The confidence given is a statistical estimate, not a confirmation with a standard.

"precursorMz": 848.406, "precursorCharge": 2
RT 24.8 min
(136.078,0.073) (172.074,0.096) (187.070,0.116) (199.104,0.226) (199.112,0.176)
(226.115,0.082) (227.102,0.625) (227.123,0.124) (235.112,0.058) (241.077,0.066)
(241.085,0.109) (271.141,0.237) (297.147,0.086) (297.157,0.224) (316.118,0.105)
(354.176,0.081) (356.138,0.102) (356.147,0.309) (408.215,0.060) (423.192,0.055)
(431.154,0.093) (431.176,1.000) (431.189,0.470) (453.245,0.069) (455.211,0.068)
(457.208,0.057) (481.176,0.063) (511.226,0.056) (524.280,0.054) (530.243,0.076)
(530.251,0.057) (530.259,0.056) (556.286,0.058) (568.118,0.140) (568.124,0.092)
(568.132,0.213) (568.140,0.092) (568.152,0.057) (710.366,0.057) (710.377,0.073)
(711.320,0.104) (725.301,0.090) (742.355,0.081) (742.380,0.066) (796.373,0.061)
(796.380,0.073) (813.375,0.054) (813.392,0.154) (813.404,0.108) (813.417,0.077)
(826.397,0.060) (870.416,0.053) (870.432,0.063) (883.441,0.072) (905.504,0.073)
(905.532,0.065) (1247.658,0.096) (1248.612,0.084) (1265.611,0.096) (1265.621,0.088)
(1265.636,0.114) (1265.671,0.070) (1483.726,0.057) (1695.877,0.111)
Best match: NGVVDAWAGPAQVPEEG [90%]
Molecular formula: C74H110N20O26 | Monoisotopic mass: 1694.7900 Da | Matched intensity: 37% | Bonds covered: 7 of 16 | Organism: Homo sapiens | Observed mass: 1694.797 Da
Annotation: y4 at 431.176, y5 +V at 530.243, y8 +PAQ at 826.397, b2 +NG at 172.074, b3 +V at 271.141, b7 at 742.355, b8 +A at 813.392, b9 +G at 870.416, b13 at 1265.621, y2-H2O at 187.070, y3-H2O at 316.118, y7-H2O at 711.320, b8-NH3 at 796.373, b13-NH3 at 1248.612, int(PAQ) at 297.157, int(GPAQ) at 354.176, int(PEE) at 356.147

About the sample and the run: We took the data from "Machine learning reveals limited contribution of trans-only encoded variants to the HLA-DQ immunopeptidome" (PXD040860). Material from Homo sapiens was analysed. Recorded for this sample: run type: fraction series; strain: IHW09090; material: HLA-homozygous B lymphoblastoid cells; medium: RPMI with 15% fetal bovine serum and sodium pyruvate; extract: HLA-DQ-bound peptides (SPVL3 antibody affinity eluate); fraction: RP-HPLC fraction 22. Note that the peptides were measured with no protease digestion. Mass spectrometer: TripleTOF 5600.